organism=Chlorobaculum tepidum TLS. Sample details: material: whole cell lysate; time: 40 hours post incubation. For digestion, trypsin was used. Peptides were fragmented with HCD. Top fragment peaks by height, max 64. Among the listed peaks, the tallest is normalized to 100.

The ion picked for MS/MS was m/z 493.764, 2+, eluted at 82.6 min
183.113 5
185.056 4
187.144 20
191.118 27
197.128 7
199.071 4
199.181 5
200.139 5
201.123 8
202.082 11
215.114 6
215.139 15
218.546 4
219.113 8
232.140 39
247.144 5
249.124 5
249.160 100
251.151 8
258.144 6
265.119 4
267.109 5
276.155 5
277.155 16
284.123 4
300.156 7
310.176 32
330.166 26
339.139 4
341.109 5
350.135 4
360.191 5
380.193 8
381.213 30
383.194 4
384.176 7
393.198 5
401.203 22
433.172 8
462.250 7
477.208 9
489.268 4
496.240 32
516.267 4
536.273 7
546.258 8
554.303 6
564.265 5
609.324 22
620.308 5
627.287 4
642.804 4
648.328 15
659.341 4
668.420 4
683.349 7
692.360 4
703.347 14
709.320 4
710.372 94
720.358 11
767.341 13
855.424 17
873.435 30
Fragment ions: 310.176 = y2 +YK; 381.213 = y3 +A; 496.240 = y4 +D; 609.324 = y5 +I; 710.372 = y6 +T; 873.435 = y7 +Y; 277.155 = b2 +LY; 692.360 = y6-H2O; 855.424 = y7-H2O; 360.191 = b3-H2O; 659.341 = b6-H2O; 249.160 = a2; 187.144 = internal-TI-CO; 197.128 = internal-TI-H2O; 215.139 = internal-TI; 265.119 = internal-YT; 300.156 = internal-IDA; 330.166 = internal-TID; 350.135 = internal-DAY; 401.203 = internal-TIDA
ID: LYTIDAYK, probability 0.99
Monoisotopic mass: 985.5120 Da
Backbone bonds with an ion: 6 of 7
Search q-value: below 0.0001
Source protein: Pyruvate flavodoxin/ferrodoxin oxidoreductase (nifJ, Q8KC02)
Position in protein: 545-552
Organism: Chlorobaculum tepidum
Residues the ladder does not order: Y7-K8